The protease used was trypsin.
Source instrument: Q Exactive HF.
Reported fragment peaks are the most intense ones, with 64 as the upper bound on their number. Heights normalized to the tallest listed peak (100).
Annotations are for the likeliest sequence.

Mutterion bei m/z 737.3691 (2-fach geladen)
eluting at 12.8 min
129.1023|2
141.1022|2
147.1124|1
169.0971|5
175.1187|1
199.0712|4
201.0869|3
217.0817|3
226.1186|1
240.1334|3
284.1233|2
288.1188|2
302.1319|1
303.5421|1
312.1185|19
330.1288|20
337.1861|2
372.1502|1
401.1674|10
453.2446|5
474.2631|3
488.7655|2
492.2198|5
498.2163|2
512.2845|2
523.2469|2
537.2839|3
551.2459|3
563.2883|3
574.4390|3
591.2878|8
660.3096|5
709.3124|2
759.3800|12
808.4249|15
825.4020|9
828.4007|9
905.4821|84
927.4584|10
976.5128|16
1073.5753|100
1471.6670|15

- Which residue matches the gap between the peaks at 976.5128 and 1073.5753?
  A gap of 97.0625 fits proline (P), residue mass 97.0528.

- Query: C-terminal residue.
  K, lysine.

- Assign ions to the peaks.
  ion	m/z
y1 +K	147.11
y4 +EHV	512.28
y8	808.42
y9 +P	905.48
y9²⁺	453.24
y10 +A	976.51
y10²⁺	488.77
y11 +P	1073.58
y11²⁺	537.28
b2 +[+42.0106]-AS	201.09
b3 +E	330.13
b4 +A	401.17
b5 +P	498.22
y1-H2O	129.10
b3-H2O	312.12
b6-H2O	551.25
a3	302.13
internal AP-CO	141.10
internal AP	169.10
internal SE-H2O	199.07
internal SE	217.08
internal APG	226.12
internal APA	240.13
internal SEA	288.12
internal APAP	337.19
internal PGAEH	492.22
internal PAPGAE	523.25
internal PGAEHV	591.29

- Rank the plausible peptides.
  [+42.0106]-ASEAPAPAPGAEHVK
Probability: 0.99

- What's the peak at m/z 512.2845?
  m/z 512.2845 is labelled y4, which refers to the last 4 residues (EHVK), charge 1+.